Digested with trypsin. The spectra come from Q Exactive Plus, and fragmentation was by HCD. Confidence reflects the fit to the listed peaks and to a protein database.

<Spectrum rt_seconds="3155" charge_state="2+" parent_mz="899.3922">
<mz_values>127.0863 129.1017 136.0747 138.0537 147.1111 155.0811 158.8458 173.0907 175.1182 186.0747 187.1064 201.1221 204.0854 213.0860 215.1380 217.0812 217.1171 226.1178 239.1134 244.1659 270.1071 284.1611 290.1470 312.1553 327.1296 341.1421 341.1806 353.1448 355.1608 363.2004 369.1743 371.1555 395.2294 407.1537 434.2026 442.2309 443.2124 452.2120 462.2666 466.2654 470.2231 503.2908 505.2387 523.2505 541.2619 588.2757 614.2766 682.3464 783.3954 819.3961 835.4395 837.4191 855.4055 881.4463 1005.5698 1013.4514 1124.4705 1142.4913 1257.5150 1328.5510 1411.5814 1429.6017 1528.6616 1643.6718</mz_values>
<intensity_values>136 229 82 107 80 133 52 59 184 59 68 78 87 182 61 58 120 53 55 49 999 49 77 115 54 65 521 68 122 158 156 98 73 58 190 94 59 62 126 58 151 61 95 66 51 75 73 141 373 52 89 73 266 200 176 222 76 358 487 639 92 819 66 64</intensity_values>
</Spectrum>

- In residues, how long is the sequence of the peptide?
  17 amino acid residues.

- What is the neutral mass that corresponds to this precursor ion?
  Multiplying (m/z − 1.00728) by 2 gives a neutral mass of 1796.770 Da.

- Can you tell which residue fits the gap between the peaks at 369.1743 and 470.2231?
  It works out to 101.0488, which fits threonine (T) (residue mass 101.0477).

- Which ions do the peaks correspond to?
  175.1182 (y1+ +R) | 363.2004 (y3+ +TS) | 462.2666 (y4+ +V) | 682.3464 (y6+ +GY) | 783.3954 (y7+ +T) | 1013.4514 (y9+ +N(deam)D) | 1142.4913 (y10+ +Q(deam)) | 1257.5150 (y11+ +D) | 1328.5510 (y12+ +A) | 1429.6017 (y13+ +T) | 1528.6616 (y14+ +V) | 155.0811 (b2+ +GP) | 270.1071 (b3+ +D) | 369.1743 (b4+ +V) | 470.2231 (b5+ +T) | 541.2619 (b6+ +A) | 1124.4705 (y10-H2O+) | 1411.5814 (y13-H2O+) | 452.2120 (b5-H2O+) | 523.2505 (b6-H2O+) | 127.0863 (a2+) | 341.1806 (a4+) | 442.2309 (a5+) | 173.0907 (internal TA) | 201.1221 (internal VT) | 213.0860 (internal PD) | 217.0812 (internal DT) | 312.1553 (internal PDV) | 136.0747 (imm(Y))

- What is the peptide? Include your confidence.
  GPDVTADQ(deam)N(deam)DTGYVTSR
Confidence: confident